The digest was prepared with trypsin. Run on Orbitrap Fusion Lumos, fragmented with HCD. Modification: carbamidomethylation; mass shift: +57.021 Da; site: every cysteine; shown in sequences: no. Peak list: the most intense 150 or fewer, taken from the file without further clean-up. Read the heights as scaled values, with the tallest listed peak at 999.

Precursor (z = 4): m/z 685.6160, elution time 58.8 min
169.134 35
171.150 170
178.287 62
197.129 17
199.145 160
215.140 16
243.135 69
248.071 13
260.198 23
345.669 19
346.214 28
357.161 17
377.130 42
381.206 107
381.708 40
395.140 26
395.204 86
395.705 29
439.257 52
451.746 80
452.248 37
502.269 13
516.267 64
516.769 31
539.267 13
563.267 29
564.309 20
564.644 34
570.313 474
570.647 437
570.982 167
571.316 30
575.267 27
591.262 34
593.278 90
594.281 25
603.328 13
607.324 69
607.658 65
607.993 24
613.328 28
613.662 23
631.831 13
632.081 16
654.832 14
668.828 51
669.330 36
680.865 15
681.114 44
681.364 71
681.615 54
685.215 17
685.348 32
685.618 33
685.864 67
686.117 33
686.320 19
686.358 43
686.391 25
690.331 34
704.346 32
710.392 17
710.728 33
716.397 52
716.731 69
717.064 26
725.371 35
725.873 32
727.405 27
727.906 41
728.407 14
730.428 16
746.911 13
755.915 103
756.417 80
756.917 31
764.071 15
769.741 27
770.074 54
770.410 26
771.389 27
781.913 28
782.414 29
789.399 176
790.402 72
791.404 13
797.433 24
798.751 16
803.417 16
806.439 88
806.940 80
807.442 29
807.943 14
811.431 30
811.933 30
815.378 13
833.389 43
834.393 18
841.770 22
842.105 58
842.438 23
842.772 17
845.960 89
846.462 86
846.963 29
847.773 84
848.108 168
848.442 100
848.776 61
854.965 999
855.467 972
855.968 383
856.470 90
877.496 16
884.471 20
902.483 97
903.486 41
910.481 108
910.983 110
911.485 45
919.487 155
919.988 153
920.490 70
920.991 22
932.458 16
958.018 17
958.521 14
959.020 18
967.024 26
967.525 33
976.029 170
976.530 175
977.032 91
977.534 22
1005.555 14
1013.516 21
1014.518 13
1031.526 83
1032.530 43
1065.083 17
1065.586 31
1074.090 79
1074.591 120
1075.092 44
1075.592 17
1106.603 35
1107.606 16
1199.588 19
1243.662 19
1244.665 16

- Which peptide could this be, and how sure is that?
  VVFSCPVLEPTGPLHTQFGYHIIK
Estimated confidence: 99%
Could also be: none

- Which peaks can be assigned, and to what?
  y2 260.198 | y6 730.428 | y7 877.496 | y8 1005.555 | y9 1106.603 | y10 1243.662 | y12²⁺ 727.405 | y13²⁺ 755.915 | y14²⁺ 806.439 | y15²⁺ 854.965 | y15³⁺ 570.313 | y16²⁺ 919.487 | y16³⁺ 613.328 | y17²⁺ 976.029 | y19²⁺ 1074.090 | y19³⁺ 716.397 | y20³⁺ 769.741 | y21³⁺ 798.751 | y22³⁺ 847.773 | b2 199.145 | b3 346.214 | b5 593.278 | b6 690.331 | b7 789.399 | b8 902.483 | b9 1031.526 | y13-H2O²⁺ 746.911 | y14-H2O²⁺ 797.433 | y15-H2O²⁺ 845.960 | y16-H2O²⁺ 910.481 | y17-H2O²⁺ 967.024 | y19-H2O²⁺ 1065.083 | y19-NH3²⁺ 1065.586 | b5-H2O 575.267 | b7-H2O 771.389 | b8-H2O 884.471 | b9-H2O 1013.516 | a2 171.150 | parent-H2O⁴⁺ 681.114 | parent-NH3⁴⁺ 681.364 | parent⁴⁺ 685.618 | int PV-CO 169.134 | int PV 197.129 | int LE-CO 215.140 | int LE 243.135 | int SC 248.071 | int CPV 357.161 | int FSC-H2O 377.130 | int FSC 395.140 | int PVLE 439.257 | int PTGPLH 603.328 | y15³⁺ 13C 570.647 | y15³⁺ 13C2 570.982 | y15³⁺ 13C3 571.316 | b5 13C 594.281 | y16³⁺ 13C 613.662 | parent-NH3⁴⁺ 13C 681.615 | parent⁴⁺ 13C 685.864 | parent⁴⁺ 13C2 686.117 | y19³⁺ 13C 716.731 | y19³⁺ 13C2 717.064 | y12²⁺ 13C 727.906 | y12²⁺ 13C2 728.407 | y13²⁺ 13C 756.417 | y13²⁺ 13C2 756.917 | y20³⁺ 13C 770.074 | y20³⁺ 13C2 770.410 | b7 13C 790.402 | b7 13C2 791.404 | y14²⁺ 13C 806.940 | y14²⁺ 13C2 807.442 | y14²⁺ 13C3 807.943 | y15-H2O²⁺ 13C 846.462 | y15-H2O²⁺ 13C2 846.963 | y22³⁺ 13C 848.108 | y22³⁺ 13C2 848.442 | y22³⁺ 13C3 848.776 | y15²⁺ 13C 855.467 | y15²⁺ 13C2 855.968 | y15²⁺ 13C3 856.470 | b8 13C 903.486 | y16-H2O²⁺ 13C 910.983 | y16-H2O²⁺ 13C2 911.485 | y16²⁺ 13C 919.988 | y16²⁺ 13C2 920.490 | y16²⁺ 13C3 920.991 | y17-H2O²⁺ 13C 967.525 | y17²⁺ 13C 976.530 | y17²⁺ 13C2 977.032 | y17²⁺ 13C3 977.534 | b9-H2O 13C 1014.518 | b9 13C 1032.530 | y19²⁺ 13C 1074.591 | y19²⁺ 13C2 1075.092 | y19²⁺ 13C3 1075.592 | y9 13C 1107.606 | y10 13C 1244.665